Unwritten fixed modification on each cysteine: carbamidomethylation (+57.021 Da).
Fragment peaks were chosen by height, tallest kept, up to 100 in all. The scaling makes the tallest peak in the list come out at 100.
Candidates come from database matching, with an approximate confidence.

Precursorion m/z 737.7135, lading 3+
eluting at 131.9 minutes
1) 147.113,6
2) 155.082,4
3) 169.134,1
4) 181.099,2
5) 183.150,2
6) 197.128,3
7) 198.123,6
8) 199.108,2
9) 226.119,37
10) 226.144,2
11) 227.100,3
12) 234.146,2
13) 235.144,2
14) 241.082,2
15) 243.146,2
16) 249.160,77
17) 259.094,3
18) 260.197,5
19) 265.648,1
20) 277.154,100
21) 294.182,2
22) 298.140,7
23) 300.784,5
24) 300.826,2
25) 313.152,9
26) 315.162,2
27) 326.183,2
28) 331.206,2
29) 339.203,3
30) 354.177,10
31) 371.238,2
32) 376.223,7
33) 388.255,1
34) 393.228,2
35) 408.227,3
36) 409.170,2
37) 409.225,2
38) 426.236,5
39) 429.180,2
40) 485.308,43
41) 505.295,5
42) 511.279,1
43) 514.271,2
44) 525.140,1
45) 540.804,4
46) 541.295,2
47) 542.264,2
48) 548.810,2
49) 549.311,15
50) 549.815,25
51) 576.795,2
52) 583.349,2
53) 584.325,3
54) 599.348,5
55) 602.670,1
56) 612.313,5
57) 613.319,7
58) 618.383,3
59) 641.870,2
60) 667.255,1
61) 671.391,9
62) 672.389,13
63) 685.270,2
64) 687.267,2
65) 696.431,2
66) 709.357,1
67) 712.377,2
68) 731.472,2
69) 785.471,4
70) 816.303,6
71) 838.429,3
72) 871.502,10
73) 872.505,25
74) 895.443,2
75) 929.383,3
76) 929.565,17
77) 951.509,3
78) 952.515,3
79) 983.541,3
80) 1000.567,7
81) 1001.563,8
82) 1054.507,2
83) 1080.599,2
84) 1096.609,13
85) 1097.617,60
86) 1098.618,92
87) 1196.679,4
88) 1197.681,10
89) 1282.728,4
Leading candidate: EEEPEAMLPGAQPTLISAISK
Probability: 0.90
Not ruled out: n/a
Modifications: none | Elemental formula: C96H159N23O34S | Calculated monoisotopic mass: 2210.1141 Da | Mass error: +2.1 ppm | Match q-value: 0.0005 | Source protein: Fatty acid synthase (Fasn, P12785) | Residues: 1852-1872 | Protein's organism: Rattus norvegicus | Residues the ladder does not order: E3-A6, P9-Q12, P13-T14, S17-I19
Labelled peaks: 929.565 y9, 147.113 y1, 816.303 b7, 505.295 y5, 1282.728 y13, 618.383 y6, 929.383 b8, 259.094 b2, 685.270 b6, 241.082 b2-H2O, 641.870 y13^2, 234.146 y2, 731.472 y7, 667.255 b6-H2O
Probable second peptide in the scan: LYVPQSLWPQIK, 2+, precursor 736.42. Ions: 260.197 y2, 277.154 b2, 376.223 b3, 388.255 y3, 485.308 y4, 671.391 y5, 871.502 y7, 1096.609 y9

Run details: Sample species: Rattus norvegicus. Experimental condition: strain: Sprague-Dawley; material: liver; treatment: none (standard diet alone); dose: 0 mg/kg body weight; medium: standard diet; time: 12 weeks. Peptides were generated by digestion with trypsin. Tandem mass spectra were obtained on Q Exactive by means of HCD fragmentation.